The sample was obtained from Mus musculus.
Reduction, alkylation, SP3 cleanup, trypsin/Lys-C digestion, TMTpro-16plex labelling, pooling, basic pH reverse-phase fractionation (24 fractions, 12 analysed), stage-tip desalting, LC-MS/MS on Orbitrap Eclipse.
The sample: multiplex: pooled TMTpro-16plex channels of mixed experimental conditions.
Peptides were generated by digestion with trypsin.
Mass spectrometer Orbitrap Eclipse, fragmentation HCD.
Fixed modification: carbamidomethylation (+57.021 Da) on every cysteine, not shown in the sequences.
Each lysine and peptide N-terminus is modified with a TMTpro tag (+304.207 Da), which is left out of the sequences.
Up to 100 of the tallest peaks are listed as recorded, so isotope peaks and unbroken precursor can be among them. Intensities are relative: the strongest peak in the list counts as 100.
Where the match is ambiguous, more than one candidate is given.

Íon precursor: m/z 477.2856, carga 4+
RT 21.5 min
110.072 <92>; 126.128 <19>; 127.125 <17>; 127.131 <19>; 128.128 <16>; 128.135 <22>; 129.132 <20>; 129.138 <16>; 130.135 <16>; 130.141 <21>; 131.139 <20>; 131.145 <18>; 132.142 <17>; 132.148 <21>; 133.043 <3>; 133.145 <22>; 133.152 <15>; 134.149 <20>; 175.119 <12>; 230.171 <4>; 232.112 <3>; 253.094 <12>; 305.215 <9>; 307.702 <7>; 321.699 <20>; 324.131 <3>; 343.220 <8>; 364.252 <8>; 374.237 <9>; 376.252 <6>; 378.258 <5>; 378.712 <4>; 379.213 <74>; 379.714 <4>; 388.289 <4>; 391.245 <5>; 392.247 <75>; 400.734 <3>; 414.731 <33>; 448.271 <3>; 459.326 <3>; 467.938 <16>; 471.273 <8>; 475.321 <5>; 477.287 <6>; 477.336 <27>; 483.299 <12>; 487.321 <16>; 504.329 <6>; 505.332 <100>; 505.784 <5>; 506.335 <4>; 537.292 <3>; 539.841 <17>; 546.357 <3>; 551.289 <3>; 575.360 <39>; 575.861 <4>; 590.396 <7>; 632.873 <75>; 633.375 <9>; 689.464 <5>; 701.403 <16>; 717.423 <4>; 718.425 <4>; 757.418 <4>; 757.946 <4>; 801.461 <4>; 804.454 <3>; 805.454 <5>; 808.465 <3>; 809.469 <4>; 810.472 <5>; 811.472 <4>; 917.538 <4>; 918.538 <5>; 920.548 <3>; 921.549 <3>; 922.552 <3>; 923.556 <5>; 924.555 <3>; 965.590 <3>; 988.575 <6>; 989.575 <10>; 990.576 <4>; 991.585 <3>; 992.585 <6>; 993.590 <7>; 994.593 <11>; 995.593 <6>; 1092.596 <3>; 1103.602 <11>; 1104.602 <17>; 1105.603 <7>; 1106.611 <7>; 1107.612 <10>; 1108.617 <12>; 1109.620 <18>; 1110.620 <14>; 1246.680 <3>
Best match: SLHDALCVVKR
Conf.: near certain
Modified residues: only the fixed ones
Elemental formula: C71[13C]14H146N20[15N]4O22S
Theoretical neutral mass: 1905.1115 Da
Mass error: +0.9 ppm
Bond coverage: 8 of 10
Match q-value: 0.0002
Precursor neutral mass: 1905.113 Da
Order taken from the database: V8-K10
Fragment assignments: b2 = 505.33, imm. H = 110.07, y8 2+ = 632.87, b1 = 392.25, b4 2+ = 379.21, y7 2+ = 575.36, b5 2+ = 414.73, reporter ion = 133.15, reporter ion = 128.14, reporter ion = 132.15, reporter ion = 130.14, reporter ion = 129.13, b3 2+ = 321.70, reporter ion = 134.15, reporter ion = 131.14, reporter ion = 126.13, reporter ion = 127.13, reporter ion = 131.15, y6 2+ = 539.84, reporter ion = 132.14, reporter ion = 127.13, reporter ion = 129.14, reporter ion = 130.14, y9 2+ = 701.40, y9 3+ = 467.94, reporter ion = 128.13, b2-H2O = 487.32, reporter ion = 133.15, y5 2+ = 483.30, y1 = 175.12, HD internal = 253.09, whole tag = 305.22, y8 2+ isotope = 633.38, b6 2+ = 471.27, a1 = 364.25, y2-NH3 = 590.40, p 4+ = 477.29, y3-NH3 = 689.46, b4 2+ isotope = 379.71, b4 = 757.42, y10 2+ = 757.95, y7 2+ isotope = 575.86, b2 isotope = 506.34, y5 = 965.59, b7 2+ = 551.29, imm. C(cam) = 133.04, HDA internal = 324.13